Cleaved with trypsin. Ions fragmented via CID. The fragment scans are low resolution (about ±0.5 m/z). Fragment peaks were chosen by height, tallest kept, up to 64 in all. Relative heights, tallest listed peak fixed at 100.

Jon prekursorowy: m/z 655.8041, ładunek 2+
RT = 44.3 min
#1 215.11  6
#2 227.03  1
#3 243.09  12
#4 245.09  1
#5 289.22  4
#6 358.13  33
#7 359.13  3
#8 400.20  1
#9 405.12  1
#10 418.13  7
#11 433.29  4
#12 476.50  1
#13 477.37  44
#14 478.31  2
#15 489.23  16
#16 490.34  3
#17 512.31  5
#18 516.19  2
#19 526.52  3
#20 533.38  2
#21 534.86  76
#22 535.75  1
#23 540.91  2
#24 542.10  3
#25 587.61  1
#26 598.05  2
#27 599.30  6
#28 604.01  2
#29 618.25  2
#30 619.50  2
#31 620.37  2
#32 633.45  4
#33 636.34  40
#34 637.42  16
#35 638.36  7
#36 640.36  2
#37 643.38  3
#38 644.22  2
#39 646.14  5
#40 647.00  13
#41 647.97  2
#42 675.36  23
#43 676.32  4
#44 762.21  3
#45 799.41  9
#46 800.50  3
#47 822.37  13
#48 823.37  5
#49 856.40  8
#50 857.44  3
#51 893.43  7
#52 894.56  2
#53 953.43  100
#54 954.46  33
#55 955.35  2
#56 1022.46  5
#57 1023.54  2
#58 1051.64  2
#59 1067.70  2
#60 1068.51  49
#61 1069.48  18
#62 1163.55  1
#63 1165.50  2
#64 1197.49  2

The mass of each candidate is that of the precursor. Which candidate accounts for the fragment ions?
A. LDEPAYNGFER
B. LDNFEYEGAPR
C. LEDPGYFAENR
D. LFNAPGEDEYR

Choice C (LEDPGYFAENR). Matches among the b and y ions: 8 for A, 6 for B, 20 for C and 3 for D.

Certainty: confident
Annotated peaks:
953.43: y8
534.86: y9++
1068.51: y9
477.37: y8++
636.34: y5
954.46: y8 isotope
358.13: b3
675.36: b6
1069.48: y9 isotope
489.23: y4
637.42: y5 isotope
822.37: b7
647.00: precursor-H2O++
243.09: b2
799.41: y6
856.40: y7
418.13: y3
893.43: b8
599.30: y10++
215.11: a2
512.31: b5
1022.46: b9
823.37: b7 isotope
289.22: y2
676.32: b6 isotope
490.34: y4 isotope
800.50: y6 isotope
359.13: b3 isotope
857.44: y7 isotope
1023.54: b9 isotope
894.56: b8 isotope